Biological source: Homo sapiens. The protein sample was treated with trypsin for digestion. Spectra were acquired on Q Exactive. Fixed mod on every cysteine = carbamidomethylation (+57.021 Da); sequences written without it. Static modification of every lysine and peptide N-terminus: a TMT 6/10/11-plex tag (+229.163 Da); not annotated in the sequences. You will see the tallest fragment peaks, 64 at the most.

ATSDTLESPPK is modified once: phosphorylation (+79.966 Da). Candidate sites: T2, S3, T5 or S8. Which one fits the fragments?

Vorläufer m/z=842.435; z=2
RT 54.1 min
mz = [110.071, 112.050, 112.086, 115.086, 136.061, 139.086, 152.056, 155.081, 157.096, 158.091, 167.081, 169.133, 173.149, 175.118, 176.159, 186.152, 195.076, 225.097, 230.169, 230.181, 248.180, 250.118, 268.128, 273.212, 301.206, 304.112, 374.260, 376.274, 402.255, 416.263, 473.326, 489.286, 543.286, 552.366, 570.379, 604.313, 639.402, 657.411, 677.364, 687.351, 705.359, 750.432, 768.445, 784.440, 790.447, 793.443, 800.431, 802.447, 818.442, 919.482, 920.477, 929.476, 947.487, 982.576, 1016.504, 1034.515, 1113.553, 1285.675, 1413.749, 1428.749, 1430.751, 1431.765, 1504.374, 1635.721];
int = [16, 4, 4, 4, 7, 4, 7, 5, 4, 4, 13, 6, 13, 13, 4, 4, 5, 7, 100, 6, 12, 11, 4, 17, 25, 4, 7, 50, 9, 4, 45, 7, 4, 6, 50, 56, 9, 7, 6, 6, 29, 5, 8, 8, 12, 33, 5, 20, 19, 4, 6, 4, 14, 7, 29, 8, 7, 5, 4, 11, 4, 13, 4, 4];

The modification resides on S8; written in full, ATSDTLES(ph)PPK. A fit to b5 at 705.359, b6 at 818.442 and b7 at 947.487 is obtained with S8 and not with T5. Modification at S8 explains b4 at 604.313, b5 at 705.359 and b6 at 818.442; modification at S3 does not. Supporting ion data: b4 at 604.313, b5 at 705.359 and b6 at 818.442. Fit: S8, not T2.

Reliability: 0.99
Explained peaks:
  376.274 y1
  473.326 y2
  570.379 y3
  301.206 b1
  402.255 b2
  489.286 b3
  604.313 b4
  705.359 b5
  818.442 b6
  947.487 b7
  552.366 y3-H2O
  639.402 y4-H3PO4
  768.445 y5-H3PO4
  982.576 y7-H3PO4
  1285.675 y10-H3PO4
  687.351 b5-H2O
  800.431 b6-H2O
  929.476 b7-H2O
  1016.504 b8-H3PO4
  1113.553 b9-H3PO4
  273.212 a1
  374.260 a2
  677.364 a5
  790.447 a6
  793.443 prec-H3PO4^2
  304.112 int TSD
  230.169 tag ion